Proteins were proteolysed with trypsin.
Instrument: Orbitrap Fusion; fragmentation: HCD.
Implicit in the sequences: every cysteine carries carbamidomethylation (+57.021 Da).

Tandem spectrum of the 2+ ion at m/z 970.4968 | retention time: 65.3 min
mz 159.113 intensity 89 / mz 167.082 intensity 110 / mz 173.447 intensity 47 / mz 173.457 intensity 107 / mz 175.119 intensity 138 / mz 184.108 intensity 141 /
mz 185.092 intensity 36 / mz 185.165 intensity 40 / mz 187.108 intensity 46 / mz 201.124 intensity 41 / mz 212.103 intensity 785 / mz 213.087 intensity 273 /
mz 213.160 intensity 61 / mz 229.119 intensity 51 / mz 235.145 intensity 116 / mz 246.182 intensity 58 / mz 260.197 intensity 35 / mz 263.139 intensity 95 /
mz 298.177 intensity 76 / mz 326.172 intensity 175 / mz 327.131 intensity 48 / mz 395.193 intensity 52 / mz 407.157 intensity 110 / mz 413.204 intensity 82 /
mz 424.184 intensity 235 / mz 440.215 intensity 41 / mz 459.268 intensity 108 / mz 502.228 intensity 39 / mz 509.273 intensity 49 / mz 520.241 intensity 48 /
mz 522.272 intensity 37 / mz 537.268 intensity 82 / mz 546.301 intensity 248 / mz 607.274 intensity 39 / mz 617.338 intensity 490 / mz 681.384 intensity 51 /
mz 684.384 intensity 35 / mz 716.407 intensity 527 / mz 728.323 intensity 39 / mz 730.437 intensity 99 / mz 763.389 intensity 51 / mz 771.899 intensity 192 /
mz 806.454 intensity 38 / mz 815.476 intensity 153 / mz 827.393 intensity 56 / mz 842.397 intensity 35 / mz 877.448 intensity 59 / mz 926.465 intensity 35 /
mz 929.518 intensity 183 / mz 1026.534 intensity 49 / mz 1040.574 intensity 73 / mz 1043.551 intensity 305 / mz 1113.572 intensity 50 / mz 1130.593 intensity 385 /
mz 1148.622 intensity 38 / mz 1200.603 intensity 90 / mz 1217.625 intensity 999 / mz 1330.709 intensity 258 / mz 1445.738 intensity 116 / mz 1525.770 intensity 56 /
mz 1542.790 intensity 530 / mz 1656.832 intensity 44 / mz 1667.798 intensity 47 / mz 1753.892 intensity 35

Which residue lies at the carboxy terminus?
R, arginine.

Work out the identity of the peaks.
  159.113 a2
  175.119 y1
  184.108 int PN-28
  185.092 int PD-28
  187.108 b2
  201.124 int IS
  212.103 int PN
  213.087 int PD
  229.119 int DI
  326.172 int PDI
  327.131 int NPD
  413.204 int PDIS
  424.184 int PNPD
  440.215 int NPDI
  459.268 y4
  537.268 int PNPDI
  546.301 y5
  617.338 y6
  716.407 y7
  763.389 y15-17(2+)
  771.899 y15(2+)
  815.476 y8
  877.448 y17(2+)
  929.518 y9
  1026.534 y10-17
  1113.572 y11-17
  1130.593 y11
  1200.603 y12-17
  1217.625 y12
  1330.709 y13
  1445.738 y14
  1525.770 y15-17
  1542.790 y15
  1656.832 y16
  1753.892 y17

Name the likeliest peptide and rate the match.
SVPNPDISSNNVVASGQVR (secure, 99%)

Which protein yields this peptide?
Uncharacterized protein (HMPREF0397_0562, D5RBH7), residues 50 to 68.